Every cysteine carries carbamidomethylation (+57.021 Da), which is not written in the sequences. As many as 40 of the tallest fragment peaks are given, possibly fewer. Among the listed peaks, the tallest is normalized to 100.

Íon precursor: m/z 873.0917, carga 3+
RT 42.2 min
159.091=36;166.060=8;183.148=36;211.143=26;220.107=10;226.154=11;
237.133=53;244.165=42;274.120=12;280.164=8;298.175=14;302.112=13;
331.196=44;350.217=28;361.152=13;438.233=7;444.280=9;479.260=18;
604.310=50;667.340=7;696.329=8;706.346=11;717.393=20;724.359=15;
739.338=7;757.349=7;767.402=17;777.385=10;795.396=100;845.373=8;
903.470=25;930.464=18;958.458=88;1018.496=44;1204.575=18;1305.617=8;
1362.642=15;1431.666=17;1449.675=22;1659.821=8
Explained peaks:
mz,ion
159.091,imm W
183.148,internal PL-CO
211.143,internal PL
226.154,y2-H2O
237.133,b2
244.165,y2
274.120,internal IC
280.164,internal PLS-H2O
298.175,internal PLS
302.112,internal WD
331.196,y3
350.217,b3
361.152,internal CLS
444.280,y4
479.260,b4
604.310,y5
667.340,b6
706.346,b7-H2O
717.393,y6
724.359,b7
767.402,a8
777.385,b8-H2O
795.396,b8
903.470,y7
930.464,a9
958.458,b9
1018.496,y8
1204.575,y9
1305.617,y10
1362.642,y11
1431.666,y12-H2O
1449.675,y12
1659.821,y14
Peptide call: VHIETSGAYPLSGTWDWICLSPK
Probability correct: 99%
Modified residues: only the fixed ones; Bond coverage: 18 of 22; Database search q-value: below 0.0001; Protein match: 7-carboxy-7-deazaguanine synthase (queE, A5FMQ1); Protein positions: 107-129

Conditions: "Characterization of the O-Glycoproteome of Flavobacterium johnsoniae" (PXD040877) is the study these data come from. Species: Flavobacterium johnsoniae UW101. Sample details: strain: UW101; material: soluble fraction; extract: SDS-PAGE gel bands, trypsin digest. Digestion was done with trypsin. Source instrument: Orbitrap Fusion Lumos.